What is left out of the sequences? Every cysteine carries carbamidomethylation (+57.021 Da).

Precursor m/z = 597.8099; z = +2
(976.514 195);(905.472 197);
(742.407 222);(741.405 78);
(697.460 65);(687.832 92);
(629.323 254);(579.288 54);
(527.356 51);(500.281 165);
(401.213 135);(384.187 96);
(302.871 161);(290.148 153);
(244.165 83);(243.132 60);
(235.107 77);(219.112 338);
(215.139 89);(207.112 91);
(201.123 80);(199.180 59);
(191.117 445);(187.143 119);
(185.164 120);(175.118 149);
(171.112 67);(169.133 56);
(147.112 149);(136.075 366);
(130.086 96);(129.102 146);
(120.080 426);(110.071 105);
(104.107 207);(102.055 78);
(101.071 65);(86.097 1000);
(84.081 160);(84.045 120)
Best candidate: AFAYLQ(+0.98)VPER
Probability correct: 0.99
Chemical formula: C56H83N13O16 | Precursor error: -2.4 ppm | Share of listed intensity explained: 70% | Protein: Basement membrane-specific heparan sulfate proteoglycan core protein (Hspg2, Q05793) | Species: Mus musculus | Residues whose order the peaks leave open: A1-F2, P8-E9
Assignments:
(976.514 195) (y8);(905.472 197) (y7);
(742.407 222) (y6);(741.405 78) (?);
(697.460 65) (?);(687.832 92) (?);
(629.323 254) (y5);(579.288 54) (?);
(527.356 51) (?);(500.281 165) (y4);
(401.213 135) (y3);(384.187 96) (y3-NH3);
(302.871 161) (?);(290.148 153) (b3);
(244.165 83) (?);(243.132 60) (int. LQ(+0.98));
(235.107 77) (int. AY);(219.112 338) (b2);
(215.139 89) (int. LQ(+0.98)-CO);(207.112 91) (int. AY-CO);
(201.123 80) (?);(199.180 59) (?);
(191.117 445) (a2);(187.143 119) (?);
(185.164 120) (?);(175.118 149) (y1);
(171.112 67) (?);(169.133 56) (?);
(147.112 149) (?);(136.075 366) (Imm-Y);
(130.086 96) (?);(129.102 146) (?);
(120.080 426) (Imm-F);(110.071 105) (?);
(104.107 207) (?);(102.055 78) (Imm-E);
(101.071 65) (?);(86.097 1000) (Imm-L/I);
(84.081 160) (?);(84.045 120) (Imm-E-H2O)

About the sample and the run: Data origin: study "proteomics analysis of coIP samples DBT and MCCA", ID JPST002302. The biological source of the sample is Mus musculus. The sample: treatment: anti-DBT antibody pull-down. Proteins were proteolysed with trypsin. Fragmentation: HCD; instrument: Q Exactive.